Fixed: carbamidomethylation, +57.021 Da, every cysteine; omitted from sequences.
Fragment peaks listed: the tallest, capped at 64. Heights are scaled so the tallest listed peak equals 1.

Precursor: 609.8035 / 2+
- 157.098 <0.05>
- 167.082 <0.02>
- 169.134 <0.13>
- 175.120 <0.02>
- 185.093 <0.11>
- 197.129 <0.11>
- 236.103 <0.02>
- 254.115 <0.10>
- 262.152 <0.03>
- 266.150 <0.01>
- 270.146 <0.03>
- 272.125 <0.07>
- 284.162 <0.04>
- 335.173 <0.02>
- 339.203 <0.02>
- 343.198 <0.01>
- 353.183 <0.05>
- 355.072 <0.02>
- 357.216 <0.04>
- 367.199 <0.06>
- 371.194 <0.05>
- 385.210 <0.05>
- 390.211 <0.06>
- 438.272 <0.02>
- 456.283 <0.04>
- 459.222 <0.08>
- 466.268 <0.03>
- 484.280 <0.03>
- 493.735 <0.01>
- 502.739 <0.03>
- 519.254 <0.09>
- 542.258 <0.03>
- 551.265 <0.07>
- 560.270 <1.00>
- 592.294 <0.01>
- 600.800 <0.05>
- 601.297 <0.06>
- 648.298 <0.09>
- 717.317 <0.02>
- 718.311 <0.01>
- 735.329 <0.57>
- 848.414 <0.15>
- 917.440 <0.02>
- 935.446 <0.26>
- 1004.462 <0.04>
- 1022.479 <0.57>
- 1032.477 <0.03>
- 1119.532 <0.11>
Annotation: y1+ +R = 175.12 | y2+ +S = 262.15 | y3+ +Q = 390.21 | y4+ +E = 519.25 | y5+ +Q[Deamidated] = 648.30 | y6+ +S = 735.33 | y7+ +I = 848.41 | y8+ +S = 935.45 | y9+ +S = 1022.48 | y10+ +P = 1119.53 | y10++ = 560.27 | b2+ +VP = 197.13 | b3+ +S = 284.16 | b4+ +S = 371.19 | b5+ +I = 484.28 | y6-H2O+ = 717.32 | y8-H2O+ = 917.44 | y8-H2O++ = 459.22 | y9-H2O+ = 1004.46 | y9-H2O++ = 502.74 | y10-H2O++ = 551.27 | b3-H2O+ = 266.15 | b4-H2O+ = 353.18 | b5-H2O+ = 466.27 | a2+ = 169.13 | a4+ = 343.20 | a5+ = 456.28 | parent-H2O++ = 600.80 | int PS-CO = 157.10 | int PS-H2O = 167.08 | int PS = 185.09 | int PSS-H2O = 254.12 | int PSS = 272.13 | int PSSI = 385.21 | parent-H2O++ M+1 = 601.30
Leading candidate: VPSSISQ[Deamidated]EQSR
Estimated confidence: 0.99
Competing matches: none in contention
Mods: deamidation on Q7
Chemical formula: C49H83N15O21
Calculated mass: 1217.5888 Da
Error: +3.0 ppm
Share of listed intensity explained: 93%
Taxon: Homo sapiens
Neutral mass: 1217.592 Da
Residues the ladder does not order: none

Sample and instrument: Sample organism: Homo sapiens. enzyme=trypsin. Fragmentation = HCD.